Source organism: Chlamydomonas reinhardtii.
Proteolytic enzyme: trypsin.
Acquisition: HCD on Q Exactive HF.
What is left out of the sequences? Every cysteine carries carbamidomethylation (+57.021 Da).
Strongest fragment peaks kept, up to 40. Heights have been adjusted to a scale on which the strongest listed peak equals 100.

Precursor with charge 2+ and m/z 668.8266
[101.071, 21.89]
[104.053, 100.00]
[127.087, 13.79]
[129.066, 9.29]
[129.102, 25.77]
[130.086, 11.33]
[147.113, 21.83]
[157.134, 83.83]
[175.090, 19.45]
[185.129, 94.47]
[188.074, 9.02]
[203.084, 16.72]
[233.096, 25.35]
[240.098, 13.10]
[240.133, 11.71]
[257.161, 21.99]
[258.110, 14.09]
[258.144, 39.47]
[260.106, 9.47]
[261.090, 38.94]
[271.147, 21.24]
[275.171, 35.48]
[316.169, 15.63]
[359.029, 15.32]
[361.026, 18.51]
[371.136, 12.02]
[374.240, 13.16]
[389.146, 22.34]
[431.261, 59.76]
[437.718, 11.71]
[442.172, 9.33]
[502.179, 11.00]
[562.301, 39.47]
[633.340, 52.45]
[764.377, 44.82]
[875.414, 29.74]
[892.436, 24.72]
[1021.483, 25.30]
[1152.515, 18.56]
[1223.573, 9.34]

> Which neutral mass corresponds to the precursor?
A neutral mass of 1335.639 Da follows from (m/z − 1.00728) × 2.

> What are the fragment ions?
147.113 [y1] | 275.171 [y2] | 374.240 [y3] | 431.261 [y4] | 562.301 [y5] | 633.340 [y6] | 764.377 [y7] | 892.436 [y8] | 1021.483 [y9] | 1152.515 [y10] | 185.129 [b2] | 316.169 [b3] | 129.102 [y1-H2O] | 130.086 [y1-NH3] | 257.161 [y2-H2O] | 258.144 [y2-NH3] | 875.414 [y8-NH3] | 157.134 [a2] | 175.090 [internal AM-CO] | 203.084 [internal AM] | 233.096 [internal ME-CO] | 240.098 [internal EQ-H2O] | 258.110 [internal EQ] | 260.106 [internal QM] | 261.090 [internal ME] | 371.136 [internal MEQ-H2O] | 389.146 [internal MEQ] | 101.071 [immonium Q] | 104.053 [immonium M]

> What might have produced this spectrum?
LAMEQMAMGVQK
How sure: very high, 99%

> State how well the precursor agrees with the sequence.
Compared with the calculated m/z (668.8247), the error amounts to +2.8 ppm.

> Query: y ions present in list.
y1, y2, y3, y4, y5, y6, y7, y8, y9 and y10.